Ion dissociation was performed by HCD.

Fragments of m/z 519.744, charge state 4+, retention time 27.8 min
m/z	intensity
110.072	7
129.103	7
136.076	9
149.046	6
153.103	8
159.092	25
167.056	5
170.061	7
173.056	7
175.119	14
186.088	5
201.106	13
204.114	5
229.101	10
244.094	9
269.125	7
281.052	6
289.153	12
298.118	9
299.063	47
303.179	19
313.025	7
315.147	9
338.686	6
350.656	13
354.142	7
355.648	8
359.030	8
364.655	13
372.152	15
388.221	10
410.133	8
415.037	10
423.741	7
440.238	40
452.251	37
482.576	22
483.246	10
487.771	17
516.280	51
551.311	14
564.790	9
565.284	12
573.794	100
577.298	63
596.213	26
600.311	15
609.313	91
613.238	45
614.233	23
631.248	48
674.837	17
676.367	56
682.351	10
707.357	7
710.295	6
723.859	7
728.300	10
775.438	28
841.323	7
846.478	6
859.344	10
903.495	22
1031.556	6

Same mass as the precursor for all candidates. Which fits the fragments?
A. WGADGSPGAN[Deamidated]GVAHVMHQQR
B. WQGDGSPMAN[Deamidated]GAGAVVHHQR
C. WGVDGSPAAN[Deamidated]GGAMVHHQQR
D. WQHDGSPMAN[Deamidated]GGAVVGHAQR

Answer: B (WQGDGSPMAN[Deamidated]GAGAVVHHQR). Matched b and y ions per candidate: 5 for A, 24 for B, 2 for C and 3 for D.

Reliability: 0.99
Marked peaks: 175.119: y1 | 303.179: y2 | 440.238: y3 | 577.298: y4 | 289.153: y4++ | 676.367: y5 | 338.686: y5++ | 775.438: y6 | 388.221: y6++ | 846.478: y7 | 423.741: y7++ | 903.495: y8 | 452.251: y8++ | 487.771: y9++ | 1031.556: y10 | 516.280: y10++ | 573.794: y11++ | 609.313: y12++ | 674.837: y13++ | 482.576: y14+++ | 315.147: b2 | 631.248: b6 | 728.300: b7 | 859.344: b8 | 565.284: y11-NH3++ | 298.118: b2-NH3 | 613.238: b6-H2O | 710.295: b7-H2O | 173.056: internal-GD | 186.088: internal-QG | 201.106: internal-PM-CO | 229.101: internal-PM | 244.094: internal-AN[Deamidated]G | 110.072: imm(H) | 159.092: imm(W)